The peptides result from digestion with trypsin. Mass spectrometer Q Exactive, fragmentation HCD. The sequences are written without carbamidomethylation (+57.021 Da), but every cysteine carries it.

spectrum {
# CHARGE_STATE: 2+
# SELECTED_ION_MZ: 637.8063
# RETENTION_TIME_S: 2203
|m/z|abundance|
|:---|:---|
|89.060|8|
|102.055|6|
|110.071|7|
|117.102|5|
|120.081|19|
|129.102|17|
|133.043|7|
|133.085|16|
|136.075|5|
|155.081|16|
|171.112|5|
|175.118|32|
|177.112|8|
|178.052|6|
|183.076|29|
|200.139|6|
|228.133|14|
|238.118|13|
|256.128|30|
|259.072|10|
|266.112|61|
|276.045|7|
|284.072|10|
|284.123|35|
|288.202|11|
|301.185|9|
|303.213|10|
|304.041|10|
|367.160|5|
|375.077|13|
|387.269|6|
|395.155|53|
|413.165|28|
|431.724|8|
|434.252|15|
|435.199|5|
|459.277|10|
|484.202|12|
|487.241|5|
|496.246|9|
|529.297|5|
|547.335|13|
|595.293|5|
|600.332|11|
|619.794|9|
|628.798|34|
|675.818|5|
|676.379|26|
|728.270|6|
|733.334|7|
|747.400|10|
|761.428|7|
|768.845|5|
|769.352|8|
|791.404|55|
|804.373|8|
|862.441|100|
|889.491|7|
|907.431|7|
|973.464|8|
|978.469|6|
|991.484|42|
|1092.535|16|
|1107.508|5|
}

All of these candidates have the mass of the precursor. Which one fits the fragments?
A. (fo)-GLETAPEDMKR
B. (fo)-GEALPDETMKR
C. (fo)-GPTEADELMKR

C. Ion types: b and y; matched: 4 for A, 5 for B and 17 for C.

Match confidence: good
Assignments: [(102.06, "immonium E"), (155.08, "a2"), (175.12, "y1"), (183.08, "b2"), (256.13, "a3"), (266.11, "b3-18"), (284.12, "b3"), (303.21, "y2"), (395.16, "b4-18"), (413.17, "b4"), (431.72, "y7(2+)"), (434.25, "y3"), (484.20, "b5"), (487.24, "y8-18(2+)"), (496.25, "y8(2+)"), (547.34, "y4"), (595.29, "y10(2+)"), (628.80, "precursor-18(2+)"), (676.38, "y5"), (728.27, "b7"), (791.40, "y6"), (862.44, "y7"), (991.48, "y8"), (1092.54, "y9")]